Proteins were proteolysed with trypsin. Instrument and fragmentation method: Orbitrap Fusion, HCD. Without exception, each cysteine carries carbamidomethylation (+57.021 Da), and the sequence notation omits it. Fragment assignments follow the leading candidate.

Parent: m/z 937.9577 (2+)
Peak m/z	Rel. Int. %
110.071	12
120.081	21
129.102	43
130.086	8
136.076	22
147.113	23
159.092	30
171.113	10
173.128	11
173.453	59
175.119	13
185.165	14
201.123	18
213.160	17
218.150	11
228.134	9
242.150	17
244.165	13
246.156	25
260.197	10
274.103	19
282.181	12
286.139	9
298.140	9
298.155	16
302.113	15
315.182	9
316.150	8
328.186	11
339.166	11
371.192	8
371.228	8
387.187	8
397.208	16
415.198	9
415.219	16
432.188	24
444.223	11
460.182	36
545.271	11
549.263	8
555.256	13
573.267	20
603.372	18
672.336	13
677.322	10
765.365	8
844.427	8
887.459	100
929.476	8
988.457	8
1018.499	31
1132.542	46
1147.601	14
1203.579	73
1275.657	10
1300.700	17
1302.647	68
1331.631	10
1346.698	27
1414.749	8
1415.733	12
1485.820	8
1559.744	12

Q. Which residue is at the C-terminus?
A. Arginine, symbol R.

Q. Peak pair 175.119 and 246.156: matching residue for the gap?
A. Difference 71.037, in line with alanine (A) (residue mass 71.037).

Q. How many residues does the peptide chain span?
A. 18 amino acid residues.

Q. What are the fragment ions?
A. 887.459 [y9] | 1203.579 [y12] | 1302.647 [y13] | 1132.542 [y11] | 460.182 [b4] | 1018.499 [y10] | 159.092 [W immonium] | 246.156 [y2] | 432.188 [a4] | 573.267 [b5] | 274.103 [b3] | 242.150 [int(LGA)] | 213.160 [int(IV)] | 302.113 [int(DW)] | 185.165 [int(IV-28)] | 175.119 [y1] | 555.256 [b5-18] | 672.336 [b6] | 1415.733 [y14] | 545.271 [a5] | 677.322 [y7] | 171.113 [int(VA)] | 415.198 [int(DWI)] | 549.263 [y5] | 988.457 [b9]

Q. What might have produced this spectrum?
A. SADWIVANMPLGATSDAR - confident, 99%

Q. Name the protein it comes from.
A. Cytochrome c family protein (SMUL_0337, A0AA86AJD6, Sulfurospirillum multivorans), residues 246 to 263.

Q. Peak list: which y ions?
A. y1, y2, y5, y7, y9, y10, y11, y12, y13 and y14.

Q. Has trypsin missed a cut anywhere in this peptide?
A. None were missed.

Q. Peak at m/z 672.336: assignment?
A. Ion: b6. m/z: 672.336. Corresponds to the first 6 residues (SADWIV), charge 1+.